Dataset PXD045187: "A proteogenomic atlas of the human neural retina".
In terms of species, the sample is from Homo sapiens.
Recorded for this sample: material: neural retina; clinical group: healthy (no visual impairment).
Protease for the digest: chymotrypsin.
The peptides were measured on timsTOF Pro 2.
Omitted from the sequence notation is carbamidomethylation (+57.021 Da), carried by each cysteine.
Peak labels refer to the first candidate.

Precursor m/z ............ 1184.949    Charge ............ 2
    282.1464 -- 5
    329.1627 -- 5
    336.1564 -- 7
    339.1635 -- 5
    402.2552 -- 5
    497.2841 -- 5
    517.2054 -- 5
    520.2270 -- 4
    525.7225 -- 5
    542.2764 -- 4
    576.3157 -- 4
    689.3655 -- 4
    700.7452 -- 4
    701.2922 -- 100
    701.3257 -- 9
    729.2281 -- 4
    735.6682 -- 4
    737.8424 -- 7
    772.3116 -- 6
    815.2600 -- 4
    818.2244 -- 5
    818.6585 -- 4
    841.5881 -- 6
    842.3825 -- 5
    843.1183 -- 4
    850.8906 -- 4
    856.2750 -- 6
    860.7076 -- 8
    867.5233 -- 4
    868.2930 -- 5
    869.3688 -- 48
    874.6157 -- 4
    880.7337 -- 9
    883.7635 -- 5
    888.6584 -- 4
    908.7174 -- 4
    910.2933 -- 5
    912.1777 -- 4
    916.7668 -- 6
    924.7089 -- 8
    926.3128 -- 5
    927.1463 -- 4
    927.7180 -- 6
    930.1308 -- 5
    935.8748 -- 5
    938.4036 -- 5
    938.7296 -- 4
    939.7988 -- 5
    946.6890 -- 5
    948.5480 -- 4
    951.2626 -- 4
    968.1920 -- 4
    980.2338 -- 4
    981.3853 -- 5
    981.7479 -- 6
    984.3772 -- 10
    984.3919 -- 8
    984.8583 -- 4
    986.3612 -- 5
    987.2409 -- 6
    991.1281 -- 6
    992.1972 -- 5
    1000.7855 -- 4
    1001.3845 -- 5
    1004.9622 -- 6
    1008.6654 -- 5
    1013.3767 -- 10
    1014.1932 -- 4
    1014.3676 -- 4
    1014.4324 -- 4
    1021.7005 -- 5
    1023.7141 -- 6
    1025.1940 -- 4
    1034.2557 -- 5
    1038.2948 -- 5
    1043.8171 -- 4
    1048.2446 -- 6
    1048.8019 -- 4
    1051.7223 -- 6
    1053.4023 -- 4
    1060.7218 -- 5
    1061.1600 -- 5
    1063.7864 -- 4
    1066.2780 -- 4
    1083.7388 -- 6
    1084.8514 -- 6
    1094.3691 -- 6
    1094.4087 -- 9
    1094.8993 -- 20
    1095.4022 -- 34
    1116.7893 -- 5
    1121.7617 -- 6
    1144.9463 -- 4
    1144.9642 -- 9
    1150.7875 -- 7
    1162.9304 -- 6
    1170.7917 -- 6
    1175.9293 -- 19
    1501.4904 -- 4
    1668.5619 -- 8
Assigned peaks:
517.21  y4
701.29  y6
772.31  y7
869.37  y8
984.38  b17^2+
1094.41  b19^2+
1175.93  prec-H2O^2+
1094.90  b19^2+ isotope
1095.40  b19^2+ 2nd isotope
Candidates:
  SRFEEEDDDDDFPAPSDGYY	0.90
Modifications: none; Calculated monoisotopic mass: 2367.8928 Da; Share of listed intensity explained: 35%; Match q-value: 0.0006; Protein match: Synaptic vesicle glycoprotein 2A (SV2A, Q7L0J3); Position in protein: 47-66; Neutral mass: 2367.883 Da